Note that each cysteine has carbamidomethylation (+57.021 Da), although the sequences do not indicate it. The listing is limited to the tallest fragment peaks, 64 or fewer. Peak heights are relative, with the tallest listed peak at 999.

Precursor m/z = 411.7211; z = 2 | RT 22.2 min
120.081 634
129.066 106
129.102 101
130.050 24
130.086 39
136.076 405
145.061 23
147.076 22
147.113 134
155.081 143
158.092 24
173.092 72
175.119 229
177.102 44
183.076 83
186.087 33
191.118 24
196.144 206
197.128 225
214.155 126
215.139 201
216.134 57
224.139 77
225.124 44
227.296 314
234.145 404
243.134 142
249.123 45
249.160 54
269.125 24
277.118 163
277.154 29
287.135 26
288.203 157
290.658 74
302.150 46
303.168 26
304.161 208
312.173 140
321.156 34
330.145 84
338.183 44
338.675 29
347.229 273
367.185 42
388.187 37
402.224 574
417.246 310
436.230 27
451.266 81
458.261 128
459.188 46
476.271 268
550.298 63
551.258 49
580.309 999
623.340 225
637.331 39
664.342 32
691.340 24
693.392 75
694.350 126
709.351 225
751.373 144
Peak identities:
147.113 → y1
234.145 → y2
580.309 → y5
290.658 → y5(2+)
693.392 → y6
243.134 → b2
129.102 → y1-18
130.086 → y1-17
216.134 → y2-18
225.124 → b2-18
215.139 → a2
269.125 → int(AQS-18)
287.135 → int(AQS)
120.081 → imm. F
First choice: EIFAQSK
Assignment confidence: fairly high, 85%
Elemental formula: C37H59N9O12
Intensity explained: 33%
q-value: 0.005
Source protein: Myosin-10 (MYH10, P35580)
Protein positions: 1670-1676
Specificity: one end was not made by the enzyme
Residues whose order the peaks leave open: F3-Q5

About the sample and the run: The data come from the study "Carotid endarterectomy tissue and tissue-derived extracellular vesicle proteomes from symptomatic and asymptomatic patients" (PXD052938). Source organism: Homo sapiens. Proteins were digested with trypsin. The fragmentation method was HCD, and the measurements were made on Orbitrap Exploris 480.